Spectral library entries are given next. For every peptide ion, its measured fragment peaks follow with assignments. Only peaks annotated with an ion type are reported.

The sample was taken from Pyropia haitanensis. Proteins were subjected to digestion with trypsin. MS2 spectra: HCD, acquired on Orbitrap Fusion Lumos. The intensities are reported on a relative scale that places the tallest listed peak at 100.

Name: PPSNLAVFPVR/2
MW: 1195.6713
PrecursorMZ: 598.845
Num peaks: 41
120.080 4 F immonium
157.097 5 int. PS-28
167.118 6 a(2)
175.119 26 y(1)
185.092 9 int. PS
195.113 7 b(2)
202.082 5 int. SN
281.126 8 int. PSN-18
282.143 7 b(3)
299.136 23 int. PSN
315.168 3 int. SNL
354.215 15 y(3)-17
368.194 3 a(4)
371.242 16 y(3)
379.163 4 b(4)-17
386.204 3 int. SNLA
396.192 12 b(4)
412.221 13 int. PSNL
481.278 12 a(5)
483.257 10 int. PSNLA
501.283 5 y(4)-17
509.273 9 b(5)
518.312 32 y(4)
541.808 7 y(10)-17^2
550.321 25 y(10)^2
580.312 7 b(6)
582.329 7 int. PSNLAV
589.842 7 precursor-18^2
590.344 10 precursor-18^2 iso1
617.381 42 y(5)
679.382 11 b(7)
688.417 83 y(6)
801.502 29 y(7)
826.450 12 b(8)
898.521 4 y(8)-17
915.544 36 y(8)
984.567 4 y(9)-18
985.561 5 y(9)-17
1002.580 75 y(9)
1082.615 4 y(10)-17
1099.632 100 y(10)
Probability: 99%

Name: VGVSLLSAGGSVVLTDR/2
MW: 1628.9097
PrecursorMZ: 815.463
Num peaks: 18
157.099 3 b(2)
175.118 14 y(1)
201.124 6 int. SL
273.118 3 y(2)-17
325.189 5 b(4)-18
343.203 4 b(4)
456.281 4 b(5)
504.286 4 y(4)
603.353 4 y(5)
789.443 5 y(7)
846.473 10 y(8)
903.496 48 y(9)
974.528 36 y(10)
1043.533 4 y(11)-18
1061.565 100 y(11)
1174.649 51 y(12)
1287.742 9 y(13)
1374.747 11 y(14)
Probability: 99%